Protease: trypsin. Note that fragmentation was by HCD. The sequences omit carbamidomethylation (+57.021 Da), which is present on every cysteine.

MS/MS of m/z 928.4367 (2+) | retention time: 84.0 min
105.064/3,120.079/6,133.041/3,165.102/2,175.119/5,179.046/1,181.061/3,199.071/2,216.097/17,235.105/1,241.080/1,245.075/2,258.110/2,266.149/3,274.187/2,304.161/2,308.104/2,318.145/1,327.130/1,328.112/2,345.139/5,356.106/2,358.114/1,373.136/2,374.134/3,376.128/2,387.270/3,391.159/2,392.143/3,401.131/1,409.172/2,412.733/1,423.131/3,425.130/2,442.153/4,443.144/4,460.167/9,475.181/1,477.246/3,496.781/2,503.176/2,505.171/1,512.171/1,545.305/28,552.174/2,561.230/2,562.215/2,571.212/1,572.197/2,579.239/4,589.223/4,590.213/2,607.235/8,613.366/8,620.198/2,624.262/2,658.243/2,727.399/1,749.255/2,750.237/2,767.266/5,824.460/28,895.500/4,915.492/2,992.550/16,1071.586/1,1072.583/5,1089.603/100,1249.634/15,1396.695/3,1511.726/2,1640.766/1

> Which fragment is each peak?
mz,ion
175.12,y1 +R
274.19,y2 +V
387.27,y3 +L
613.37,y5 +PE
824.46,y7 +PN
895.50,y8 +A
992.55,y9 +P
496.78,y9++
1089.60,y10 +P
545.31,y10++
1249.63,y11 +C
1396.70,y12 +F
1511.73,y13 +D
1640.77,y14 +E
216.10,b2 +SQ
345.14,b3 +E
460.17,b4 +D
607.24,b5 +F
767.27,b6 +C
1071.59,y10-H2O
1072.58,y10-NH3
199.07,b2-NH3
327.13,b3-H2O
328.11,b3-NH3
442.15,b4-H2O
443.14,b4-NH3
589.22,b5-H2O
590.21,b5-NH3
749.26,b6-H2O
750.24,b6-NH3
579.24,a5
245.08,int(ED)
258.11,int(QE)
266.15,int(PPA)
308.10,int(FC)
373.14,int(QED)
374.13,int(EDF-H2O)
392.14,int(EDF)
423.13,int(DFC)
477.25,int(PPAPN)
552.17,int(EDFC)
120.08,F immonium
133.04,C(cam) immonium

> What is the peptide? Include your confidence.
SQEDFCPPAPNPELVR (99%)

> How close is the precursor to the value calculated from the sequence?
Calc. m/z 928.4358, error +1.0 ppm.